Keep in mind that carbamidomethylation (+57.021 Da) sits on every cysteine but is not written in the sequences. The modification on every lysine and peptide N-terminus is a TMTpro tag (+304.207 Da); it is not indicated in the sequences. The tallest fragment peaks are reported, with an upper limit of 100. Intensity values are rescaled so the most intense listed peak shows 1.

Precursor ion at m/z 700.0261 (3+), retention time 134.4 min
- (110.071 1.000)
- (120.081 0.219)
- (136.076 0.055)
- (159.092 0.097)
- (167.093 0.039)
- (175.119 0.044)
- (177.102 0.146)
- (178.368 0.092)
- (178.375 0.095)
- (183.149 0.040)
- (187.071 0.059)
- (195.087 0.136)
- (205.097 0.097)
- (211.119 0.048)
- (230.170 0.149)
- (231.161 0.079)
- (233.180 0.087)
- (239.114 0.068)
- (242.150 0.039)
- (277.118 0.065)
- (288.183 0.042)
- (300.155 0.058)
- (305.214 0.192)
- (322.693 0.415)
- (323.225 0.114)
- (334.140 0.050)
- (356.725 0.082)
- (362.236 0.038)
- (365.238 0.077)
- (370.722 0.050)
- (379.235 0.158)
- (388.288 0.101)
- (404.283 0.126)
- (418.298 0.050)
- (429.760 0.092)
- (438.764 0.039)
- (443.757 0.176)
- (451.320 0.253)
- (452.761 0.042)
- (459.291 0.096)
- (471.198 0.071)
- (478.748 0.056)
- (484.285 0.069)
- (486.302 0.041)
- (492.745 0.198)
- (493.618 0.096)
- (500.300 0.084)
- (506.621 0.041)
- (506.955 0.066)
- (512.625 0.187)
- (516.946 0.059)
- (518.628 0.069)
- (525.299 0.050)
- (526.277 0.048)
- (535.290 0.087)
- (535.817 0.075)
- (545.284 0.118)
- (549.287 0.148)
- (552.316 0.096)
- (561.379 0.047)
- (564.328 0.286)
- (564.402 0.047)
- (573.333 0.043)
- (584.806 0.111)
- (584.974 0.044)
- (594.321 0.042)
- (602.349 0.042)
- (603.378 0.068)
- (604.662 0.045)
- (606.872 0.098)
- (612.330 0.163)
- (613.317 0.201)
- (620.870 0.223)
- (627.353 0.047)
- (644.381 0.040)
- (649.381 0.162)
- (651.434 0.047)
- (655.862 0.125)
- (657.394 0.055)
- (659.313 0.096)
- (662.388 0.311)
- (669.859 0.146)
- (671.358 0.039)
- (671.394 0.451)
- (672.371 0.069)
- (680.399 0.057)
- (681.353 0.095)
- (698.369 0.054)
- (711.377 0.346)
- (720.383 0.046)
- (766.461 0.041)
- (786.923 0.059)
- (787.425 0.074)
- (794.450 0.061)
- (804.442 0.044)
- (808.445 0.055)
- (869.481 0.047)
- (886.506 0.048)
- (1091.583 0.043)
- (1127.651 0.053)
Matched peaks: 659.313 = y6, 231.161 = b1^2 +R, 288.183 = b2^2 +N, 492.745 = b5^2 +S[Phospho]IE, 549.287 = b6^2 +I, 584.806 = b7^2 +A, 613.317 = b8^2 +G, 669.859 = b9^2 +L, 720.383 = b10^2 +T, 300.155 = y3-18, 644.381 = b3-98, 322.693 = b3-98^2, 379.235 = b4-98^2, 886.506 = b5-98, 443.757 = b5-98^2, 500.300 = b6-98^2, 535.817 = b7-98^2, 1127.651 = b8-98, 564.328 = b8-98^2, 620.870 = b9-98^2, 671.394 = b10-98^2, 711.377 = b10-18^2, 167.093 = internal HG-28, 177.102 = internal GF-28, 187.071 = internal EG, 195.087 = internal HG, 205.097 = internal GF, 211.119 = internal TH-28, 239.114 = internal TH, 242.150 = internal IAG, 277.118 = internal FE, 334.140 = internal GFE, 471.198 = internal HGFE, 110.071 = imm. H, 120.081 = imm. F, 305.214 = tag ion
Peptide: RNS[Phospho]IEIAGLTHGFEGL
Confidence: very strong, 99%
Formula: C83[13C]7H146N23[15N]2O30P
Theoretical neutral mass: 2097.0581 Da
Mass error: -0.8 ppm
Intensity explained: 53%
Backbone bonds with an ion: 8 of 15
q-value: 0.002
Source protein: Tyrosine-protein phosphatase non-receptor type 21 (Ptpn21, Q62136)
Neutral mass: 2097.056 Da
Specificity: one end was not made by the enzyme

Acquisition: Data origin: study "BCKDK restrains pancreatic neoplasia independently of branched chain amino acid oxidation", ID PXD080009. Source organism: Mus musculus. Sample details: material: pancreas tissue; extract: phosphopeptide enrichment (Fe-NTA). The protease here was trypsin. Which instrument and fragmentation? Orbitrap Fusion Lumos and HCD.